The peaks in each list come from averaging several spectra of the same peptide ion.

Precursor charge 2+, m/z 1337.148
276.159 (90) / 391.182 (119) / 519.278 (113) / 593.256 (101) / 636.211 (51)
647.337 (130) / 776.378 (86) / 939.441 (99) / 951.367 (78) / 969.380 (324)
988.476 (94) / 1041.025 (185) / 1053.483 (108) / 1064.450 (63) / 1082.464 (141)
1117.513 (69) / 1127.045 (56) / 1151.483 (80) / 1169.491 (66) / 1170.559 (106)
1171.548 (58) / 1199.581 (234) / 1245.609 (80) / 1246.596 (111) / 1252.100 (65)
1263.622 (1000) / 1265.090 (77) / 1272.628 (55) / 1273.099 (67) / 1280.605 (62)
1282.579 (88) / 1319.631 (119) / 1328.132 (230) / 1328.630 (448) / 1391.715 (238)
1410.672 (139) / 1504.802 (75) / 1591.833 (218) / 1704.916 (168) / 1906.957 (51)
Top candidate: IGYSGDSSSDISLKPLNYEQKDEK (very high)
Molecular formula: C115H181N29O44; Source protein: Protein YdgA (ydgA, P77804); Protein positions: 147-170; Species: Escherichia coli
Fragment annotation: 391.182 is y3, 519.278 is y4, 593.256 is b6, 647.337 is y5, 776.378 is y6, 939.441 is y7, 951.367 is b10-H2O, 969.380 is b10, 1041.025 is y18++, 1053.483 is y8, 1064.450 is b11-H2O, 1082.464 is b11, 1127.045 is y20++, 1151.483 is b12-H2O, 1169.491 is b12, 1170.559 is y21++, 1199.581 is b22++, 1245.609 is y10-H2O, 1246.596 is y10-NH3, 1252.100 is y22++, 1263.622 is y10, 1280.605 is y23++, 1282.579 is b13, 1328.132 is p-H2O++, 1328.630 is p-NH3++, 1391.715 is y11, 1410.672 is b14, 1504.802 is y12, 1591.833 is y13, 1704.916 is y14

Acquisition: Sample species: Escherichia coli. Fragment ions were generated by HCD.